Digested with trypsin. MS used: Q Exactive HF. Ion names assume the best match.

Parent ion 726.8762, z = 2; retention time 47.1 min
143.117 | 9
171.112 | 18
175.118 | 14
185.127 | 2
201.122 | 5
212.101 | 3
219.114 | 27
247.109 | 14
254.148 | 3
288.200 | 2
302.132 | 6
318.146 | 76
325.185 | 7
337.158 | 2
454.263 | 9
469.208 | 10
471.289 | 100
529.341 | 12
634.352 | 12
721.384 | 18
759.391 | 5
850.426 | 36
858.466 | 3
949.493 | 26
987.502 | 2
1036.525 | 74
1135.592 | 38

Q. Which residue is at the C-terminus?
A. Residue: lysine (K).

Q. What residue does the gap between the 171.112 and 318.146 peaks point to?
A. The distance between the peaks is 147.034, which fits the residue mass of methionine (M) with oxidation, 147.035.

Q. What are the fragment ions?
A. y(4) (471.289), y(5) +Y (634.352), y(6) +S (721.384), y(7) +E (850.426), y(8) +V (949.493), y(9) +S (1036.525), y(10) +V (1135.592), b(2) +GL (171.112), b(3) +M[Oxidation] (318.146), y(4)-NH3 (454.263), b(3)-CH4SO (254.148), a(2) (143.117), int PN (212.101), int M[Oxidation]V-CO (219.114), int M[Oxidation]V (247.109), int PNL (325.185)

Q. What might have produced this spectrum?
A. GLM[Oxidation]VSVESYPNLK
Confidence: 99%
Competing matches: n/a

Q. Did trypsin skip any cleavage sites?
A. Missed sites: 0.

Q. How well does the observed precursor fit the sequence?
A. The m/z should be 726.8738 in theory, so the error is +3.3 ppm.

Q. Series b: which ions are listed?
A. b2 and b3.

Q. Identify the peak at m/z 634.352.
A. m/z 634.352, ion y(5), the last 5 residues (YPNLK), charge 1+.